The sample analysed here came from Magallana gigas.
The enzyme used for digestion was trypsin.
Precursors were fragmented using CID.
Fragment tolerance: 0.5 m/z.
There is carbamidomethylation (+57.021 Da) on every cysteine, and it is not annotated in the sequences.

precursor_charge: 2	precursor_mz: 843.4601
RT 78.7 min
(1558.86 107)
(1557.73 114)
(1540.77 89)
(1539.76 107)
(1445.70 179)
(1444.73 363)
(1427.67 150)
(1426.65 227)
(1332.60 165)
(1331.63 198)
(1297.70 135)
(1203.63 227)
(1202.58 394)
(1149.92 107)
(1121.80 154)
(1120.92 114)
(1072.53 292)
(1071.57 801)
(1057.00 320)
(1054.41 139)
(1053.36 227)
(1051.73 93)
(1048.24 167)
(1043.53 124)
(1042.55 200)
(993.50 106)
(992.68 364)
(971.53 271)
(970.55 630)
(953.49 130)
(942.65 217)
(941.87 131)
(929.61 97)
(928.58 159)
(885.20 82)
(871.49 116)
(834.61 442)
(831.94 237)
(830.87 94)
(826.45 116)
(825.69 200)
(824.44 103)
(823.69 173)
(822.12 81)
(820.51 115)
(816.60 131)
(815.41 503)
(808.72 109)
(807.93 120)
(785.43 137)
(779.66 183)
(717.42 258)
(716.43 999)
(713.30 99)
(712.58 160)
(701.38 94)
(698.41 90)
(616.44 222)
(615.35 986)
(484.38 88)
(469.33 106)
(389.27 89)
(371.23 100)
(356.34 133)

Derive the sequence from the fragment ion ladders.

The neutral mass of the precursor (m/z 843.4601, 2+) is 1684.906 Da.

Beginning at water plus a proton (19.018), read the y ions from the C-terminus:
y? 389.27: +370.25 = a gap, not read here
y? 615.35: +226.08 = tentatively E + P, or L/I + L/I, order unknown
y? 716.43: +101.08 = T
y? 815.41: +98.98 = V
y? 928.58: +113.17 = L/I
y? 1042.55: +113.97 = N
y? 1202.58: +160.03 = C(+57.02)
y? 1331.63: +129.05 = E
y? 1444.73: +113.10 = L/I
y? 1557.73: +113.00 = L/I
From the last y ion to the whole peptide (MH+): 128.18 = K/Q

Stepping through the b ions from the N-terminus, beginning from a proton (1.007):
b? 484.38: +483.37 = a gap, not read here
b? 871.49: +387.11 = a gap, not read here
b? 970.55: +99.06 = V
b? 1071.57: +101.02 = T
b? 1297.70: +226.13 = tentatively E + P, or L/I + L/I, order unknown
b? 1426.65: +128.95 = E
b? 1539.76: +113.11 = L/I
Gap from the last b ion to MH+ - H2O: 128.14 = K/Q

That gives (K/Q)LLECNLVT{226.13}EL(K/Q); these steps do not settle the rest. Read L as L or I.

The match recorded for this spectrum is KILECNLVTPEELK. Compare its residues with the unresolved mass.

226.13: PE, 226.095 by calculation
Its calculated mass is 1684.907 Da, and the precursor gives 1684.906.

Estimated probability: 99%
Fragment assignments: 371.23 y3-H2O | 389.27 y3 | 484.38 b4 | 615.35 y5 | 616.44 y5 iso1 | 716.43 y6 | 717.42 y6 iso1 | 779.66 y13^2+ | 815.41 y7 | 816.60 y7 iso1 | 834.61 precursor-H2O^2+ | 871.49 b7 | 928.58 y8 | 929.61 y8 iso1 | 953.49 b8-NH3 | 970.55 b8 | 971.53 b8 iso1 | 1042.55 y9 | 1043.53 y9 iso1 | 1071.57 b9 | 1072.53 b9 iso1 | 1202.58 y10 | 1203.63 y10 iso1 | 1297.70 b11 | 1331.63 y11 | 1332.60 y11 iso1 | 1426.65 b12 | 1444.73 y12 | 1445.70 y12 iso1 | 1539.76 b13 | 1557.73 y13 | 1558.86 y13 iso1